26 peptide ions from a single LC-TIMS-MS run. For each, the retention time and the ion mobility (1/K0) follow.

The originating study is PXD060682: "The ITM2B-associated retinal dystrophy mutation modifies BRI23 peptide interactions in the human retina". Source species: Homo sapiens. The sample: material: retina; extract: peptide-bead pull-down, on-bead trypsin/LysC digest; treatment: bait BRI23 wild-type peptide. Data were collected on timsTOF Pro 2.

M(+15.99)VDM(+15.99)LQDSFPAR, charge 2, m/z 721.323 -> 1/K0 0.994, RT 31.9 min
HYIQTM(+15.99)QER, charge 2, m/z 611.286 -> 1/K0 0.895, RT 6.1 min
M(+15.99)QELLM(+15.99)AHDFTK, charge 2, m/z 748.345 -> 1/K0 1.059, RT 28.1 min
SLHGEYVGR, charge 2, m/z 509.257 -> 1/K0 0.848, RT 8.3 min
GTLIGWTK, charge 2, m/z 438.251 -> 1/K0 0.796, RT 24.4 min
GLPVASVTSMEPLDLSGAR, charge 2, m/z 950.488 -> 1/K0 1.151, RT 37.4 min
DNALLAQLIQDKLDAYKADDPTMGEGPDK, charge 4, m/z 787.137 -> 1/K0 0.960, RT 41.7 min
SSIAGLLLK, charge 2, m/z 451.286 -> 1/K0 0.810, RT 33.4 min
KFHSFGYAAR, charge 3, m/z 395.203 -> 1/K0 0.757, RT 11.6 min
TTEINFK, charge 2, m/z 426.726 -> 1/K0 0.777, RT 15.1 min
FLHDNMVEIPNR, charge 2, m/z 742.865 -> 1/K0 1.017, RT 23.7 min
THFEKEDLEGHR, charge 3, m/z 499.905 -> 1/K0 0.776, RT 8.2 min
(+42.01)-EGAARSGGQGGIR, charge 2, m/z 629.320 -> 1/K0 0.929, RT 17.7 min
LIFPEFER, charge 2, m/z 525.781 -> 1/K0 0.881, RT 35.1 min
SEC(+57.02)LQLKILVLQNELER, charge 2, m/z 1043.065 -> 1/K0 1.230, RT 41.2 min
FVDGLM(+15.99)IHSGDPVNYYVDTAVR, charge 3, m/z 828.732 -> 1/K0 0.951, RT 34.8 min
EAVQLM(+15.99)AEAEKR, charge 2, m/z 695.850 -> 1/K0 1.002, RT 11.4 min
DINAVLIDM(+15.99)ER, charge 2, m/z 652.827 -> 1/K0 0.984, RT 37.6 min
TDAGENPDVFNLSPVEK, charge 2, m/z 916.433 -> 1/K0 1.101, RT 31.3 min
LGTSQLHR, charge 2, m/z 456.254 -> 1/K0 0.809, RT 7.9 min
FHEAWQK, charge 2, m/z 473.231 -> 1/K0 0.806, RT 10.9 min
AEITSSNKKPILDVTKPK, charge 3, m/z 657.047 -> 1/K0 0.952, RT 13.3 min
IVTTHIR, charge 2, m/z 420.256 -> 1/K0 0.790, RT 7.8 min
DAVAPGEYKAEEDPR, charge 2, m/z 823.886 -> 1/K0 1.154, RT 12.1 min
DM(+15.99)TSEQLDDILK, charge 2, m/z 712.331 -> 1/K0 1.011, RT 34.3 min
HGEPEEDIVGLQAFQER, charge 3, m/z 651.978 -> 1/K0 0.934, RT 31.2 min